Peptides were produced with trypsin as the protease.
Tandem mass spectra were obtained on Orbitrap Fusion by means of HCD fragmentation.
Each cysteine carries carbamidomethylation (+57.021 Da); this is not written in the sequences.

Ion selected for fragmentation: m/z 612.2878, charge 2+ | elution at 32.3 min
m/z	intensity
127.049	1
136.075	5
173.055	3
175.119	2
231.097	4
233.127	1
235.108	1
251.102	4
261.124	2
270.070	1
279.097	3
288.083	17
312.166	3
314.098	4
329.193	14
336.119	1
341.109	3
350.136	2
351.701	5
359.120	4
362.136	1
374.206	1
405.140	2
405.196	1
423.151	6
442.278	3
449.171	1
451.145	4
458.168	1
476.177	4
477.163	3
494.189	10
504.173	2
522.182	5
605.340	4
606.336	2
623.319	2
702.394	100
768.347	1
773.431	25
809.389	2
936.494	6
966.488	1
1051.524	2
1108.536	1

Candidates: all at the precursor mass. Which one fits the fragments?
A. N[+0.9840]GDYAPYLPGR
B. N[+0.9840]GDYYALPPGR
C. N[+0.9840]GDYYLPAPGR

A

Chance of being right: 0.99
Ions assigned:
136.075	Imm-Y
173.055	b2
175.119	y1
233.127	int(PY-CO)
235.108	int(YA)
251.102	int(DY-CO)
261.124	int(PY)
270.070	b3-H2O
279.097	int(DY)
288.083	b3
312.166	y3-NH3
329.193	y3
336.119	int(GDY)
350.136	int(DYA)
351.701	y6++
374.206	int(PYL)
423.151	a4
442.278	y4
451.145	b4
494.189	a5
504.173	b5-H2O
522.182	b5
605.340	y5
702.394	y6
773.431	y7
936.494	y8
1051.524	y9
1108.536	y10